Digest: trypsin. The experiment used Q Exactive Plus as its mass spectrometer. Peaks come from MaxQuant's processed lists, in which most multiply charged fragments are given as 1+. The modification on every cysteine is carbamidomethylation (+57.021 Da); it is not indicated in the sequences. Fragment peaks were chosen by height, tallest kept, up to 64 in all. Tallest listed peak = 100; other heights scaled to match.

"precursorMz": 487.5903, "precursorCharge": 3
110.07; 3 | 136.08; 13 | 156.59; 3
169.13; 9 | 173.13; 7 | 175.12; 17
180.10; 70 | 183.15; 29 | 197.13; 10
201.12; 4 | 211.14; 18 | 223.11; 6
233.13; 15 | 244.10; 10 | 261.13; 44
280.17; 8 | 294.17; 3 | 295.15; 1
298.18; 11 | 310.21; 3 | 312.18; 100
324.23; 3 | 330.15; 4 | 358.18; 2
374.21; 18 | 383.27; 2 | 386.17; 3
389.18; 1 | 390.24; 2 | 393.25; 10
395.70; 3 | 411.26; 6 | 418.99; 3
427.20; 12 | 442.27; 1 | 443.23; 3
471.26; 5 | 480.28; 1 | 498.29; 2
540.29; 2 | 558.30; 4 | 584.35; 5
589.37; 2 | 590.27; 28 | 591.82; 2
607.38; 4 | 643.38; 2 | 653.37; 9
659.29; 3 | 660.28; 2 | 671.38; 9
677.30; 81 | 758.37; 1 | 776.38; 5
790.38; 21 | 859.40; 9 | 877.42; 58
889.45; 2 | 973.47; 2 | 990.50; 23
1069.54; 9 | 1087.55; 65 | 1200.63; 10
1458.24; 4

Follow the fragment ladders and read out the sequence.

Precursor: m/z 487.5903; charge: 3+; neutral mass: 1459.749 Da.

y series | from C-terminus | start H2O + H+ (19.018):
y1 175.12: +156.10 = R
y2 312.18: +137.06 = H
y3 427.20: +115.02 = D
y4 590.27: +163.07 = Y
y5 677.30: +87.03 = S
y6 790.38: +113.08 = L/I
y7 877.42: +87.04 = S
y8 990.50: +113.08 = L/I
y9 1087.55: +97.05 = P
y10 1200.63: +113.08 = L/I
From the last y ion to the intact peptide (MH+): 260.13 = perhaps L/I + M(+15.99), or P + Y (order unknown)

Starting from a proton (1.007), the b series reads from the N-terminus:
b2 261.13: +260.12 = perhaps L/I + M(+15.99), or P + Y (order unknown)
b3 374.21: +113.08 = L/I
b4 471.26: +97.05 = P
b5 584.35: +113.09 = L/I
b6 671.38: +87.03 = S

Together the steps give <gap 260.12>LPLSLSYDHR, with each open stretch written as its mass. Any L could be I.

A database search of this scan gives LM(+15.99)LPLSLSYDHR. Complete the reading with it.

LM(+15.99) weighs 260.119, for the gap of 260.12.
Total: 1459.749 Da calculated, 1459.749 Da from the precursor.

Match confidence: 99%
Assignments: 175.12 y1 | 312.18 y2 | 156.59 y2++ | 427.20 y3 | 590.27 y4 | 677.30 y5 | 790.38 y6 | 395.70 y6++ | 877.42 y7 | 990.50 y8 | 1087.55 y9 | 1200.63 y10 | 261.13 b2 | 374.21 b3 | 471.26 b4 | 584.35 b5 | 671.38 b6 | 294.17 y2-H2O | 295.15 y2-NH3 | 659.29 y5-H2O | 660.28 y5-NH3 | 330.15 y5-H2O++ | 859.40 y7-H2O | 973.47 y8-NH3 | 1069.54 y9-H2O | 591.82 y10-H2O++ | 197.13 b2-CH4SO | 310.21 b3-CH4SO | 607.38 b6-CH4SO | 653.37 b6-H2O | 233.13 a2 | 173.13 LS-CO internal | 183.15 LP-CO internal | 201.12 LS internal | 211.14 LP internal | 280.17 PLS-H2O internal | 298.18 PLS internal | 324.23 LPL internal | 358.18 M(+15.99)LP internal | 411.26 LPLS internal | 498.29 PLSLS internal | 110.07 Imm-H | 136.08 Imm-Y